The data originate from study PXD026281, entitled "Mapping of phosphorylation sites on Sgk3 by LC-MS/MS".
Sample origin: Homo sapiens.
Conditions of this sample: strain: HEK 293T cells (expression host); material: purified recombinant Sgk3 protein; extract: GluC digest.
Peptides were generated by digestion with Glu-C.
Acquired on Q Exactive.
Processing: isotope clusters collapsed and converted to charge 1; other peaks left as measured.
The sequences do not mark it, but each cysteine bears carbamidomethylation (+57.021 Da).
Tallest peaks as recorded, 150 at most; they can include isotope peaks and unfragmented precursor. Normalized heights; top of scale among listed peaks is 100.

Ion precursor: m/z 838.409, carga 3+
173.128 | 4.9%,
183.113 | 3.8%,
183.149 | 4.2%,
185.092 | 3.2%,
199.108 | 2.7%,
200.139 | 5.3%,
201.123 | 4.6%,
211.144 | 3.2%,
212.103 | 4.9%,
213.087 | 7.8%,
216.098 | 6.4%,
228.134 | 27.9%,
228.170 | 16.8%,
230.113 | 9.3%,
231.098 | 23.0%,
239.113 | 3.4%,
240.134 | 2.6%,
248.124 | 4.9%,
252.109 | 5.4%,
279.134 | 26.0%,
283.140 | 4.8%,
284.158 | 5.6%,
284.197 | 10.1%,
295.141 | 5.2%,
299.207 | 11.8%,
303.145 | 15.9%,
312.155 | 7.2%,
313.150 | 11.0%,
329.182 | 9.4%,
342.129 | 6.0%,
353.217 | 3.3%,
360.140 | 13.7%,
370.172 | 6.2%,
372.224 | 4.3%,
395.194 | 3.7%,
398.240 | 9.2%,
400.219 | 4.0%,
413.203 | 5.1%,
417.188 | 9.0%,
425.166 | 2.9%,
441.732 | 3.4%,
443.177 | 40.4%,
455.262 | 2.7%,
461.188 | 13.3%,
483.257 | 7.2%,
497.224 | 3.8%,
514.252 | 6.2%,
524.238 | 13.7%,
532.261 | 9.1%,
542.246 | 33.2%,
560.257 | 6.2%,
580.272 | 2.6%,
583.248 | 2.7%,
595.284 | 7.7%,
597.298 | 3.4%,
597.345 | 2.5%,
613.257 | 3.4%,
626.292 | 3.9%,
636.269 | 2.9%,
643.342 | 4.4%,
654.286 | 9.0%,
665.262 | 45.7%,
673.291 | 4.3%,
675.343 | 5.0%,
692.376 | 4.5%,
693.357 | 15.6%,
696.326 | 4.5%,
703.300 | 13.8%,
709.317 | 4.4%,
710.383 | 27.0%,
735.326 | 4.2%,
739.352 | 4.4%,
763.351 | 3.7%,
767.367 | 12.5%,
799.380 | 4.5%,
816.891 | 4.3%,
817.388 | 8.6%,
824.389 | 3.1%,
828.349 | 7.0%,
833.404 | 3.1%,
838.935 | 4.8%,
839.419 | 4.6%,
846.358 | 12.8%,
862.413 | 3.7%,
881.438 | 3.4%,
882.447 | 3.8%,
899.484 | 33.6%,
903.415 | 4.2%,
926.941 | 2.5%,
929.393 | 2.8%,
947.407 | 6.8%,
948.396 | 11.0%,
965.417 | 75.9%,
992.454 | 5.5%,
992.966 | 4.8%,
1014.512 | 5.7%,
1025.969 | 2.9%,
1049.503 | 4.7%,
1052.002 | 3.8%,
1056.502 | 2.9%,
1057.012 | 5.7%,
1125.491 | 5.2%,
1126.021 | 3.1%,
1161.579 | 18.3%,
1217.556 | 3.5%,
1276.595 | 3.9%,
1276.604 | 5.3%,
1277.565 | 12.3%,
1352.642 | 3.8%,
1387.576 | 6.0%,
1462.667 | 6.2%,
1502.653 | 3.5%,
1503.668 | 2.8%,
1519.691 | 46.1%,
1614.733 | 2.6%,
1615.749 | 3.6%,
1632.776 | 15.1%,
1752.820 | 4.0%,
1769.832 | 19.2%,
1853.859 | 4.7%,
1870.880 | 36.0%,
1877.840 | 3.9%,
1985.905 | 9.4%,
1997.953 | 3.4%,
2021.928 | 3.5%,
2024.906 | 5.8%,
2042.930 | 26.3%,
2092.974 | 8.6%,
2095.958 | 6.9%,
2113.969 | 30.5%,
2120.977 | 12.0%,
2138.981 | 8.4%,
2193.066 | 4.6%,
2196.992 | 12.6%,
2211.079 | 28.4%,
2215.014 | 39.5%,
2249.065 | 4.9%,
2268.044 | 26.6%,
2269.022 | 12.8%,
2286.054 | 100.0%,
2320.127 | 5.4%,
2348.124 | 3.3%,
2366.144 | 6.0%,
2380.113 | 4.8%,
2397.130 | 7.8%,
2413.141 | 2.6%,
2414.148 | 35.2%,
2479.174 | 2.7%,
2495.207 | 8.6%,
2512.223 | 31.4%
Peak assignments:
* 200.139 = int. KA
* 211.144 = b2-17
* 212.103 = int. TAG-18
* 228.134 = int. LGG
* 228.170 = b2
* 230.113 = int. TAG
* 239.113 = int. TH
* 252.109 = int. NH
* 299.207 = b3
* 303.145 = y2
* 372.224 = int. KATA
* 417.188 = y3
* 441.732 = y7-17^2
* 643.342 = b7
* 816.891 = y14^2
* 899.484 = y7
* 926.941 = y16-18^2
* 1014.512 = y8
* 1161.579 = y9
* 1276.604 = y10
* 1352.642 = b14
* 1462.667 = y12
* 1502.653 = y13-17
* 1503.668 = y13-17 13C
* 1519.691 = y13
* 1614.733 = b16
* 1615.749 = y14-17
* 1632.776 = y14
* 1752.820 = y15-17
* 1769.832 = y15
* 1853.859 = y16-17
* 1870.880 = y16
* 1985.905 = y17
* 1997.953 = b19
* 2024.906 = y18-18
* 2042.930 = y18
* 2095.958 = y19-18
* 2113.969 = y19
* 2193.066 = b21-18
* 2196.992 = y20-18
* 2211.079 = b21
* 2215.014 = y20
* 2268.044 = y21-18
* 2286.054 = y21
* 2320.127 = a22
* 2348.124 = b22
* 2397.130 = y22-17
* 2414.148 = y22
Likeliest peptide: VKATAGDTHLGGEDFDNRLVNHF
Confidence: almost certain
Lower-ranked matches: none
PTMs: none
Molecular formula: C109H165N33O36
Cleavages seen: 19 of 22
Measured neutral mass: 2512.205 Da
Peptide ends: one end was not made by the enzyme